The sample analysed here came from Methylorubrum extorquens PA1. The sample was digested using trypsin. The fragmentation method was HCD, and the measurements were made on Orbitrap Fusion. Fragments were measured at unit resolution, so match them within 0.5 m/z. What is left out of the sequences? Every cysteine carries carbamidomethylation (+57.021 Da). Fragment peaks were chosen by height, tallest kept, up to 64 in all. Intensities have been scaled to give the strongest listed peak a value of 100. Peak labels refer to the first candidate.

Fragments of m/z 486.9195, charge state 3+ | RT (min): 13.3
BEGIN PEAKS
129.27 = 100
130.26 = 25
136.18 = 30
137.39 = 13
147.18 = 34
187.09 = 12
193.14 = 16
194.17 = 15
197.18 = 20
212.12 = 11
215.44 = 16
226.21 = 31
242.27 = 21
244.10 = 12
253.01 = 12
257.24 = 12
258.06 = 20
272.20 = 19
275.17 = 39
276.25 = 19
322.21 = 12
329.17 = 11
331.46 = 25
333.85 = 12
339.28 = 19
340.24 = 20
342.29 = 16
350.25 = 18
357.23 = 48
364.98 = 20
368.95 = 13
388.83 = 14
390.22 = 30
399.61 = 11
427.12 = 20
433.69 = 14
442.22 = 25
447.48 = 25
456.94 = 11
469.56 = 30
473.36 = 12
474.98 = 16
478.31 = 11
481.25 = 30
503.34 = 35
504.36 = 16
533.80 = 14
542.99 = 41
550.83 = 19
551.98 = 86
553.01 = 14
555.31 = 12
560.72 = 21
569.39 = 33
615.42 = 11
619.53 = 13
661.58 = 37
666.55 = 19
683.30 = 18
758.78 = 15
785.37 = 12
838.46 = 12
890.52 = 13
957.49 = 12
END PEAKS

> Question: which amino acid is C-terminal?
Lysine, K.

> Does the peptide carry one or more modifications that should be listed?
No.

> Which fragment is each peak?
129.27 is y1-H2O | 147.18 is y1 | 242.27 is b2 | 257.24 is y2-H2O | 275.17 is y2 | 329.17 is a3 | 331.46 is y6++ | 339.28 is b3-H2O | 340.24 is b3-NH3 | 342.29 is b6++ | 357.23 is b3 | 388.83 is y7++ | 390.22 is y3 | 399.61 is b7++ | 481.25 is parent-H2O+++ | 503.34 is y4 | 551.98 is y10++ | 569.39 is b5 | 661.58 is y6 | 683.30 is b6 | 890.52 is y8

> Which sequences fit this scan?
KLDPDNDGTLDKK
Est. probability: 99%
Other possibilities: none

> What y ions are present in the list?
y1, y2, y3, y4, y6, y7, y8 and y10.

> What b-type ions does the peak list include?
b2, b3, b5, b6 and b7.

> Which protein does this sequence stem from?
Calcium-binding protein (BK022_10105, A0A1S1P9W6), residues 82 to 94; number of other genes with the same peptide: 1.